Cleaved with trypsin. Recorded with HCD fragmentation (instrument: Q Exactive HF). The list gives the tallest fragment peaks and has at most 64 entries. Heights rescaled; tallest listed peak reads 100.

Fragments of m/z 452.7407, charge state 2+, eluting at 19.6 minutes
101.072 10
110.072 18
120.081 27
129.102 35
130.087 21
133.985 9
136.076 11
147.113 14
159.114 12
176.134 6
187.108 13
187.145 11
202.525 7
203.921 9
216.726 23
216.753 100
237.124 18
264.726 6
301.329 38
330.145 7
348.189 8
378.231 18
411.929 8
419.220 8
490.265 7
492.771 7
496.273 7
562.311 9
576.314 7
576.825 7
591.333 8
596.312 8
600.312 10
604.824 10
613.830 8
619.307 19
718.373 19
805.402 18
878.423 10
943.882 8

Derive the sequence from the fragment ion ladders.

The uncharged mass of the precursor at m/z 452.7407 (2+) is 903.467 Da.

y ladder (C-terminus first), start = water + proton (19.018):
y1 147.113: +128.095 = K
y ion 348.189: +201.076 = a mass that would fit N + S
y ion 419.220: +71.031 = A
y ion 490.265: +71.045 = A
y ion 619.307: +129.042 = E
y ion 718.373: +99.066 = V
y ion 805.402: +87.029 = S
Final y -> MH+: 99.07 = V

Result: VSVEAA<gap 201.076>K, incomplete where a mass is shown.

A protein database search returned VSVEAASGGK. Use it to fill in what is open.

201.076: SGG, 201.075 by calculation
Total: 903.466 Da calculated, 903.467 Da from the precursor.

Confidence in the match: 99%
Peaks accounted for: [(147.113, "y1"), (348.189, "y4"), (419.220, "y5"), (490.265, "y6"), (619.307, "y7"), (718.373, "y8"), (805.402, "y9"), (187.108, "b2"), (129.102, "y1-H2O"), (130.087, "y1-NH3"), (237.124, "y6-NH3(2+)"), (159.114, "a2")]